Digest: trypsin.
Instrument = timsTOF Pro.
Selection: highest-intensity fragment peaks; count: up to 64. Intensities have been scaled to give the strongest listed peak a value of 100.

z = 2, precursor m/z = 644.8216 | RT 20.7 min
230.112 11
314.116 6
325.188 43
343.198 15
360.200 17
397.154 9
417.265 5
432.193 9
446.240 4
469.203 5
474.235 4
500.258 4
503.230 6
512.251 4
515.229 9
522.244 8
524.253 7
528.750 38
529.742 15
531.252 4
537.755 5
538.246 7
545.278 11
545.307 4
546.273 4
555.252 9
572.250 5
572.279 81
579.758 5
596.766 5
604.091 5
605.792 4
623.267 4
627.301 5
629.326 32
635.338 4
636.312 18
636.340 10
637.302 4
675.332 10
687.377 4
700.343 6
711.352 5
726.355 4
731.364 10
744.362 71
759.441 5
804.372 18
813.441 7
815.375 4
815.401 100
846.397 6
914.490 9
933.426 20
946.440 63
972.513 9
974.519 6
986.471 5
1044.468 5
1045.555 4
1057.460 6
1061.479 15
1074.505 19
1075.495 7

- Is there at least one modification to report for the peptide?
  Negative.

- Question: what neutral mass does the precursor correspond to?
  Mass (neutral) 1287.629 Da, computed as (m/z − 1.00728) × 2.

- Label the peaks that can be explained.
  y3 +ANR 360.200
y5 +PD 572.279
y7 +TA 744.362
y8 +A 815.401
y9 +M 946.440
y10 +Q 1074.505
y10^2 537.755
b3 +ITQ 343.198
b4 +M 474.235
b5 +A 545.278
y5-NH3 555.252
y7-H2O 726.355
y10-NH3 1057.460
y10-H2O^2 528.750
y11-NH3^2 579.758
b3-H2O 325.188
b7-NH3 700.343
a4 446.240
precursor-NH3^2 636.312
TQ internal 230.112
TQMA internal 432.193

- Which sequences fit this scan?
  ITQMATAPDANR [high]